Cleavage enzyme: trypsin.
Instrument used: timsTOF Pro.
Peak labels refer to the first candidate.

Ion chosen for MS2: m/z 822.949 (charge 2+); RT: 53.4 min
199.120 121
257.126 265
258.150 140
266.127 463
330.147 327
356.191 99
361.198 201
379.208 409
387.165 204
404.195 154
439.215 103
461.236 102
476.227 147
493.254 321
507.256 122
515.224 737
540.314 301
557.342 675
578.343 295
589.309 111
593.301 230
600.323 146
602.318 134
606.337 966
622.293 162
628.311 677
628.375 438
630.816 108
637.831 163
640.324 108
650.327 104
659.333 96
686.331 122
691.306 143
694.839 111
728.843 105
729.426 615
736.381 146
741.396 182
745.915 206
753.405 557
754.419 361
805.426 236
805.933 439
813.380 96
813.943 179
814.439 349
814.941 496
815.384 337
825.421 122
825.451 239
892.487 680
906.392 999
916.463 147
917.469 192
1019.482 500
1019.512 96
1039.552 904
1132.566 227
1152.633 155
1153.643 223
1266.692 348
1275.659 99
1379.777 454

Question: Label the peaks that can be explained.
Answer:
ion	m/z
b(2)	266.13
int QIN	356.19
b(3)-H2O	361.20
b(3)	379.21
b(4)-NH3	476.23
b(4)	493.25
y(5)-NH3	540.31
y(5)	557.34
a(5)	578.34
b(5)-NH3	589.31
b(10)++	593.30
b(5)	606.34
y(6)	628.38
y(7)	729.43
b(6)-NH3	736.38
y(13)-NH3++	745.92
b(6)	753.41
y(13)++	754.42
parent-H2O++	813.94
parent-NH3++	814.44
parent-NH3++ M+1	814.94
y(8)	892.49
b(7)	916.46
y(9)	1039.55
y(10)	1152.63
y(11)	1266.69
y(12)	1379.78

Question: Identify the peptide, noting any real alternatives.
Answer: HQINIFYTAPTAIR
Probability: 99%

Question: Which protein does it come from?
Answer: Acetyl-coenzyme A synthetase (EDS130_LOCUS10032, A0A815EET8, Adineta ricciae), residues 375 to 388; number of other genes with the same peptide: 7.

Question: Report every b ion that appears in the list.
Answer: b2, b3, b4, b5, b6, b7 and b10.

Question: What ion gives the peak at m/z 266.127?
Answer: The annotation at m/z 266.127 is b(2), which stands for the first 2 residues (HQ), charge 1+.

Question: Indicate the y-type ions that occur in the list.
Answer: y5, y6, y7, y8, y9, y10, y11, y12 and y13.